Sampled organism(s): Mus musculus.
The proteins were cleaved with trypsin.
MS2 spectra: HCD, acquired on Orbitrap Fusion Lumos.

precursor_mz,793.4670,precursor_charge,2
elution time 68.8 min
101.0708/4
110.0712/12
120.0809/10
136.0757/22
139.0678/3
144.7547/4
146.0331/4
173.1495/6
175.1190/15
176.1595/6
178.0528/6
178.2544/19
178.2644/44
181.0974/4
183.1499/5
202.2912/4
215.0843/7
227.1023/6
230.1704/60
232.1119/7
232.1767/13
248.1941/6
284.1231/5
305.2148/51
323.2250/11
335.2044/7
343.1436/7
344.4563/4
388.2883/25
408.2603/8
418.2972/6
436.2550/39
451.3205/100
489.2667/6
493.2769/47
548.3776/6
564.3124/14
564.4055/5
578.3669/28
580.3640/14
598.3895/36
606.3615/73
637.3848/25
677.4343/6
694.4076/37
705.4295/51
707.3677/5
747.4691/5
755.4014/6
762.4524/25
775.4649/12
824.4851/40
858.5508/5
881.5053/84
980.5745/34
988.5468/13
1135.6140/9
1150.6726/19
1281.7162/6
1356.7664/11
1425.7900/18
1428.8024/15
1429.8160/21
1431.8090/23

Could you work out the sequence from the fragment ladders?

Precursor neutral mass is 1584.919 Da (m/z 793.4670, charge state 2+).

The y ions, taken from the C-terminus, build up from water plus a proton (19.018):
y1 451.3205: +432.3027 = K(+304.21)
y2 598.3895: +147.0690 = F
y4 824.4851: +226.0956 = perhaps E + P (order unknown)
y5 881.5053: +57.0202 = G
y6 980.5745: +99.0692 = V
y8 1150.6726: +170.0981 = perhaps A + V, or G + L/I (order unknown)
Spacing between the final y ion and MH+: 435.25 = M with the terminal +304.21

b ions read from the N-terminal end; the starting point is a proton (1.007):
b1 436.2550: +435.2477 = M with the terminal +304.21
b2 493.2769: +57.0219 = G
b3 606.3615: +113.0846 = L/I
b4 705.4295: +99.0680 = V
b5 762.4524: +57.0229 = G
b7 988.5468: +226.0944 = perhaps E + P (order unknown)
b8 1135.6140: +147.0672 = F
How far from the last b ion to MH+ minus water? 432.30 = K(+304.21)

That gives [TMTpro]-MGLVG{226.0944}FK[TMTpro]; these steps do not settle the rest. L = Leu or Ile.

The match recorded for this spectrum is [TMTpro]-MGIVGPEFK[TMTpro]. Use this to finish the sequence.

PE accounts for the 226.0944 gap (calc. 226.095).
Its calculated mass is 1584.919 Da, and the precursor gives 1584.919.

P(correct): 99%
What each peak is: imm(F) 120.08, int PE 227.10, int GPE 284.12, intact tag 305.21, a1 408.26, b1 436.26, y1 451.32, b2 493.28, a3 578.37, y2 598.39, b3 606.36, a4 677.43, b4 705.43, b5 762.45, y4 824.49, y5 881.51, y6 980.57, b7 988.55, b8 1135.61, y8 1150.67